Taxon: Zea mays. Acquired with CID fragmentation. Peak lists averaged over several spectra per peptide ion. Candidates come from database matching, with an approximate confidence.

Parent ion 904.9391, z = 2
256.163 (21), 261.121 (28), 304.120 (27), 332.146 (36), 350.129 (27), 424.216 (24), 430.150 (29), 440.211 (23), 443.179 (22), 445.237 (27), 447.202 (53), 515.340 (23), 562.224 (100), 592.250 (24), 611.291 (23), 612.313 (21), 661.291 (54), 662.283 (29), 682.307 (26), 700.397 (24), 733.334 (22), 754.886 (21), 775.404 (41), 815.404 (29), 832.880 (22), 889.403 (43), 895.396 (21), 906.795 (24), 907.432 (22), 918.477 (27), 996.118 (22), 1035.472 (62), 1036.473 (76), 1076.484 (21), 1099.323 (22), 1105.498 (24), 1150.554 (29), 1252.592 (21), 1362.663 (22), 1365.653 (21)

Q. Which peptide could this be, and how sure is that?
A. M(+15.99)LWDVLMEAVQWSGK
P(correct): 0.95

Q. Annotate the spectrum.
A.
| m/z | ion |
|---|---|
| 562.224 | b(4) |
| 1036.473 | y(9) iso1 |
| 1035.472 | y(9) |
| 661.291 | b(5) |
| 447.202 | b(3) |
| 775.404 | y(7) |
| 662.283 | b(5) iso1 |
| 261.121 | b(2) |
| 1105.498 | b(9) |
| 1362.663 | y(12) |

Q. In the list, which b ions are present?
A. b2, b3, b4, b5 and b9.

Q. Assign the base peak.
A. mz=562.224; ion=b(4); description=the first 4 residues (MLWD), charge 1+